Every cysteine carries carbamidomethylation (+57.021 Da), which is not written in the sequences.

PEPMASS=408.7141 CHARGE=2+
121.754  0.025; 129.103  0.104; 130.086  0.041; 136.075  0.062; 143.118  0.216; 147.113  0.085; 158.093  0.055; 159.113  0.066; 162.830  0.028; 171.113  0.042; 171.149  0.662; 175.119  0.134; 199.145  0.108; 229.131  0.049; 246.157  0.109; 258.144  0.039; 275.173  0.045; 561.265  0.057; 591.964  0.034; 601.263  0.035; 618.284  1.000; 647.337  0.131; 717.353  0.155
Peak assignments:
175.119: y1
246.157: y2
561.265: y5
618.284: y6
717.353: y7
199.145: b2
158.093: y1-NH3
229.131: y2-NH3
601.263: y6-NH3
171.149: a2
Assignment: VVGGEEAR
Est. probability: 99%
Other contenders: -
PTMs: none
Monoisotopic mass: 815.4137 Da
Precursor error: -0.1 ppm
Bonds covered: 5 of 7
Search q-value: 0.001
Protein: Chymotrypsin-like elastase family member 2A (CELA2A, P08217)
Location: 29-36
Residues whose order the peaks leave open: G4-E6

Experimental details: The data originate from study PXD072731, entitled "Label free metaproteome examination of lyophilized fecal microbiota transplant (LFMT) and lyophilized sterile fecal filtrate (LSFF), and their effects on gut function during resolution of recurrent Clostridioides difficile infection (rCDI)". Species sampled: Homo sapiens. The proteins had been digested by trypsin. Spectra were acquired by HCD fragmentation; the instrument was Orbitrap Exploris 480.